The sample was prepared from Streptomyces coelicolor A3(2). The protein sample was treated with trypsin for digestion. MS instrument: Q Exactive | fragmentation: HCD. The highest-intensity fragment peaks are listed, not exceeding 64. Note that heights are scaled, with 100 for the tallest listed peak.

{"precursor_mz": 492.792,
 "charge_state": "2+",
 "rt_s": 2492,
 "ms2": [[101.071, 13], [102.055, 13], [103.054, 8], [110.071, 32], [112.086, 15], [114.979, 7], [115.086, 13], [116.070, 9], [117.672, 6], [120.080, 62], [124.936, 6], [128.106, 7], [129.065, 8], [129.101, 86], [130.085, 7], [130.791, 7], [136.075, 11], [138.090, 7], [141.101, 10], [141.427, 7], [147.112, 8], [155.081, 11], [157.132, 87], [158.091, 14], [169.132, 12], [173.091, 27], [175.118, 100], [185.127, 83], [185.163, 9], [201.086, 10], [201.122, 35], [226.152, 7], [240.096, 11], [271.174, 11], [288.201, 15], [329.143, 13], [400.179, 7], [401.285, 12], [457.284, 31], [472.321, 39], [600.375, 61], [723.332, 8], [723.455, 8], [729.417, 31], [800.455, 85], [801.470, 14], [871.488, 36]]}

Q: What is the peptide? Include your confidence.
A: LAAEQALLR (0.99)

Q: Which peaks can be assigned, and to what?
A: 175.12 -> y1; 288.20 -> y2; 401.29 -> y3; 472.32 -> y4; 600.38 -> y5; 729.42 -> y6; 800.46 -> y7; 871.49 -> y8; 185.13 -> b2; 158.09 -> y1-17; 271.17 -> y2-17; 157.13 -> a2; 173.09 -> int AE-28; 201.09 -> int AE; 329.14 -> int AEQ; 400.18 -> int AAEQ; 101.07 -> imm(Q); 102.06 -> imm(E); 112.09 -> imm(R-17)

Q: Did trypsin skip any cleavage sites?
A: None.

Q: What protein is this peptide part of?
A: histidine kinase (cvnA1, O86525), residues 487 to 495 (not unique: other genes encoding it, 1).

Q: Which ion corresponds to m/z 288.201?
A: Assignment for m/z 288.201: y2, i.e. the last 2 residues (LR), charge 1+.

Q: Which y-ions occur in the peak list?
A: y1, y2, y3, y4, y5, y6, y7 and y8.